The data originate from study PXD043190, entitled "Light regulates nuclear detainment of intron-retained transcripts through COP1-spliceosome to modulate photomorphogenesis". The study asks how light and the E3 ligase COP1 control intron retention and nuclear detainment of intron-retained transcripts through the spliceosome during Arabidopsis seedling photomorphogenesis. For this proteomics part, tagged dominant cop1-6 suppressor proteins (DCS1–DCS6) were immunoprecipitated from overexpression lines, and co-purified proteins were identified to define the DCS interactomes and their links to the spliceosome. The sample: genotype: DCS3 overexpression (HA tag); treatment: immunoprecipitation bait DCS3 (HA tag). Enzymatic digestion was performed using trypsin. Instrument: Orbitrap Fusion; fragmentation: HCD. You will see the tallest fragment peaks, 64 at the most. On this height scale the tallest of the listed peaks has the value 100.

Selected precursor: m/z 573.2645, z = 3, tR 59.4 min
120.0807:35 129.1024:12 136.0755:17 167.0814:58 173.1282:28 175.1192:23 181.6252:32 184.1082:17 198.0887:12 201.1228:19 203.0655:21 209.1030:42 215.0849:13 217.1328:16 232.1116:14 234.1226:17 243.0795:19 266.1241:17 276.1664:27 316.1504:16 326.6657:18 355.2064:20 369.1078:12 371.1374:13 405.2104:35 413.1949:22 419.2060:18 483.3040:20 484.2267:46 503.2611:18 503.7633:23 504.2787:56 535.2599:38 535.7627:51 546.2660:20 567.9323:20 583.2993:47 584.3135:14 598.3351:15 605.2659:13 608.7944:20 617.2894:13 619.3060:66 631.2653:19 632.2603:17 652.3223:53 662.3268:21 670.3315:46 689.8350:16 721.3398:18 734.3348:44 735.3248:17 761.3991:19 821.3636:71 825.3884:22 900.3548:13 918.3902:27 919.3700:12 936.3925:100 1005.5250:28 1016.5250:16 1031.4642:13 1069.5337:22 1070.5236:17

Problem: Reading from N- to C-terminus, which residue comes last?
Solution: Arginine (R).

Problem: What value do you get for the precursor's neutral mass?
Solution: Mass (neutral) 1716.772 Da, computed as (m/z − 1.00728) × 3.

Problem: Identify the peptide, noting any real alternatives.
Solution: QMQNFPFYDKPM[Oxidation]R
Confidence: very strong

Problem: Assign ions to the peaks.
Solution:
- imm. F, 120.0807
- imm. Y, 136.0755
- y1, 175.1192
- a2, 232.1116
- b2-NH3, 243.0795
- y3-CH4SO, 355.2064
- b3-NH3, 371.1374
- y6^2, 413.1949
- y3, 419.2060
- y4-CH4SO, 483.3040
- y8-CH4SO^2, 503.2611
- y8^2, 535.2599
- y8^2 iso1, 535.7627
- y9^2, 608.7944
- b5-H2O, 631.2653
- y5, 662.3268
- y11-NH3^2, 721.3398
- y6, 825.3884

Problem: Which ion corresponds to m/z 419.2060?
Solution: m/z 419.2060 is y3: the last 3 residues (PMR), charge 1+.